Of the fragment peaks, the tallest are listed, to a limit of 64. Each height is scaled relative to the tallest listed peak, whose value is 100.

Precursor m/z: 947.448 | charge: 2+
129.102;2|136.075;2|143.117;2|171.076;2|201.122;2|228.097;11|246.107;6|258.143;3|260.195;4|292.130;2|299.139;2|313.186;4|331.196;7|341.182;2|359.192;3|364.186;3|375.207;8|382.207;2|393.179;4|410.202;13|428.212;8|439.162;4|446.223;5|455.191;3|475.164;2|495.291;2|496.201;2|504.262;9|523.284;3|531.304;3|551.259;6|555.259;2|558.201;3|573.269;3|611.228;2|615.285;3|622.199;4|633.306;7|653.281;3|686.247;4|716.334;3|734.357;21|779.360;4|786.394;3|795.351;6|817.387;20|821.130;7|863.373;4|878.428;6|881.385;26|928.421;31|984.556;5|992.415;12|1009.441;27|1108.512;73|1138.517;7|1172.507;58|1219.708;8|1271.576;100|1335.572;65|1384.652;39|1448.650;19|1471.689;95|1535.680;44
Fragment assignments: y2 +LK (260.195) | y4 +ED (504.262) | y5 +E (633.306) | y6 +T (734.357) | y7 +M(ox) (881.385) | y8 +Q (1009.441) | y9 +Y (1172.507) | y10 +Y (1335.572) | y11 +L (1448.650) | y12 +S (1535.680) | b3 +STG (246.107) | b4 +I (359.192) | b5 +S (446.223) | y1-H2O (129.102) | y5-H2O (615.285) | y6-H2O (716.334) | y7-CH4SO (817.387) | y7-H2O (863.373) | y8-NH3 (992.415) | y9-CH4SO (1108.512) | y10-CH4SO (1271.576) | y11-CH4SO (1384.652) | y12-CH4SO (1471.689) | b2-H2O (171.076) | b3-H2O (228.097) | b4-H2O (341.182) | b5-H2O (428.212) | a4 (331.196) | int(IS) (201.122) | int(GIS) (258.143) | int(YQ) (292.130) | int(SLY) (364.186) | int(YQM(ox)) (439.162) | int(YYQ) (455.191) | int(TEED) (475.164) | imm Y (136.075)
Ranking:
  STGISLYYQM(ox)TEEDLK | fairly high
Modifications: oxidation on M10 | Chemical formula: C82H128N18O31S | Calculated mass: 1892.8714 Da | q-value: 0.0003 | Source protein: Elongation factor Tu, chloroplastic (PPAR00522_LOCUS3207, A0A6U0UDS7) | Precursor neutral mass: 1892.881 Da

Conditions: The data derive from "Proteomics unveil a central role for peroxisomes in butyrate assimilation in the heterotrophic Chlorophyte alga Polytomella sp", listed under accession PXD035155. Species of origin: Polytomella sp. SAG 198.80. Conditions of this sample: strain: SAG 198.80; material: cells; medium: HBP medium with butyrate (1 gC/L); time: exponential growth phase. Digestion: trypsin. The instrument in this experiment was Q Exactive HF.